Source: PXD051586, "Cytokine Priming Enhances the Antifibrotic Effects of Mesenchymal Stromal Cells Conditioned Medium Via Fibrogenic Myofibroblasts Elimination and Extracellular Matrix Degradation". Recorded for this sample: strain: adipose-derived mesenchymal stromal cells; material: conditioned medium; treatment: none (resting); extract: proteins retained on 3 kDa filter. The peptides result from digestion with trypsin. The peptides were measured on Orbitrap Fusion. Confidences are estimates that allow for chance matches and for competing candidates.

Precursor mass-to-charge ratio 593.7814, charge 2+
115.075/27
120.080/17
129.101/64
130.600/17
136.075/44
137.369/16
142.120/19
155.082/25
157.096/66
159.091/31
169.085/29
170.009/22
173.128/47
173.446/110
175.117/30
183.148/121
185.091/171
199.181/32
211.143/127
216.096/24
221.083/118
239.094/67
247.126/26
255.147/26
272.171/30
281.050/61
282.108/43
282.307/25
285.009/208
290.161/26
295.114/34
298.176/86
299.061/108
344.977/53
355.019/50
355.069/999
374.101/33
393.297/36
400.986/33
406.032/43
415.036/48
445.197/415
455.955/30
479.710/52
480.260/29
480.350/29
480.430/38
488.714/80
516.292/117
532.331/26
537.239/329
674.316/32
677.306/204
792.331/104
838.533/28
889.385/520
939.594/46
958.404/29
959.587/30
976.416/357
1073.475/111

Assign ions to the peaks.
175.117 -> y1 +R, 272.171 -> y2 +P, 516.292 -> y4 +PF, 677.306 -> y5 +C(+58.01), 792.331 -> y6 +D, 889.385 -> y7 +P, 445.197 -> y7++, 976.416 -> y8 +S, 488.714 -> y8++, 1073.475 -> y9 +P, 537.239 -> y9++, 211.143 -> b2 +LP, 298.176 -> b3 +S, 255.147 -> y2-NH3, 958.404 -> y8-H2O, 479.710 -> y8-H2O++, 183.148 -> a2, 157.096 -> internal PS-CO, 185.091 -> internal PS, 374.101 -> internal PDC(+58.01), 120.080 -> immonium F

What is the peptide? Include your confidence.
{"LPSPDC(+58.01)PFPR": "confident, 99%"}

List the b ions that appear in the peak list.
b2 and b3.

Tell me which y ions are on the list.
y1, y2, y4, y5, y6, y7, y8 and y9.

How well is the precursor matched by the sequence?
That is an error of -0.5 ppm, since the calculated m/z is 593.7817.